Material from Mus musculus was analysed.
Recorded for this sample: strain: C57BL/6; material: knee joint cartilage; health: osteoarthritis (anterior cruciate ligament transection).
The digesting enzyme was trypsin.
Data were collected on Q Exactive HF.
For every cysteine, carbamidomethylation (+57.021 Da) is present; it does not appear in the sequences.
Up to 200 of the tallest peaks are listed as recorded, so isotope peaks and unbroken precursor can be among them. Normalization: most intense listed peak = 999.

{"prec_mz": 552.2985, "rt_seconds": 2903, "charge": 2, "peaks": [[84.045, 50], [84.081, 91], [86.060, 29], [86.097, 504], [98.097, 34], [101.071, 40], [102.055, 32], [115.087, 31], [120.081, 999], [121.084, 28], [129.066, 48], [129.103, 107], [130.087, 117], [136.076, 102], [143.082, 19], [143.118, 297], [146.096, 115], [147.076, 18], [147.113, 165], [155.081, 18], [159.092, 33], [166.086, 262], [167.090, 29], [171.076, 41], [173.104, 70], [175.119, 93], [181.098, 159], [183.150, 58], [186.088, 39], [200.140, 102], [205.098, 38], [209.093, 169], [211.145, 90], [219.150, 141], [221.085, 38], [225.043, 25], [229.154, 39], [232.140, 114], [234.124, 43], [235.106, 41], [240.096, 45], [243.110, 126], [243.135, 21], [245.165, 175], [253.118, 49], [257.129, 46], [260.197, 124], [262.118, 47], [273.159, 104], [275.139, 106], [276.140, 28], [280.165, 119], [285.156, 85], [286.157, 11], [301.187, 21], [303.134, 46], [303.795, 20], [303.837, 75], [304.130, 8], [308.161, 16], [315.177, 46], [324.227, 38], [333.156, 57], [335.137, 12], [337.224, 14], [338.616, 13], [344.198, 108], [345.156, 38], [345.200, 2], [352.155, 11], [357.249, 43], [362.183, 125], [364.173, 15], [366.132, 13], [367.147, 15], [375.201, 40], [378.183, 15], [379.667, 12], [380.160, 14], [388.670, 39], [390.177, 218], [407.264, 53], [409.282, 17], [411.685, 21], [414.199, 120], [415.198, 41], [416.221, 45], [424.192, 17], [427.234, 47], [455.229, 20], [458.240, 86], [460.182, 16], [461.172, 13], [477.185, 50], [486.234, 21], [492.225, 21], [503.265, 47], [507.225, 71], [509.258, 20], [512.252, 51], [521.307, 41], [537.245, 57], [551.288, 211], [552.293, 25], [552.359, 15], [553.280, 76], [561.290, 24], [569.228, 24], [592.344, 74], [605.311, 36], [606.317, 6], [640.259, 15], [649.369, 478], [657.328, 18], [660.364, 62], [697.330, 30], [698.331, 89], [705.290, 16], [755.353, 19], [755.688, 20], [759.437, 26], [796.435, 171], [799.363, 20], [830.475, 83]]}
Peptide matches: {"[Gln->pyro-Glu]-QPVFGANFIK": 0.99}
Modified residues: cyclisation to pyroglutamate on the N-terminus; Calculated monoisotopic mass: 1102.5811 Da; Intensity explained: 46%; Cleavages seen: 8 of 9; Protein: WW domain-binding protein 2 (Wbp2, P97765); Location: 84-93; Species: Mus musculus; Order taken from the database: Q1-P2
Annotation: a1 (84.045); immonium K-NH3 (84.081); immonium L/I (86.097); immonium Q (101.071); immonium F (120.081); immonium F 13C (121.084); y1-H2O (129.103); y1-NH3 (130.087); y1 (147.113); a2 (181.098); b2 (209.093); internal GAN (243.110); y2 (260.197); a3 (280.165); b3 (308.161); internal ANF (333.156); internal PVF (344.198); internal PVF 13C (345.200); internal NFI (375.201); internal FGAN (390.177); y3 (407.264); a4 (427.234); b4 (455.229); b5 (512.252); y4 (521.307); y5 (592.344); y6 (649.369); b7 (697.330); y7 (796.435)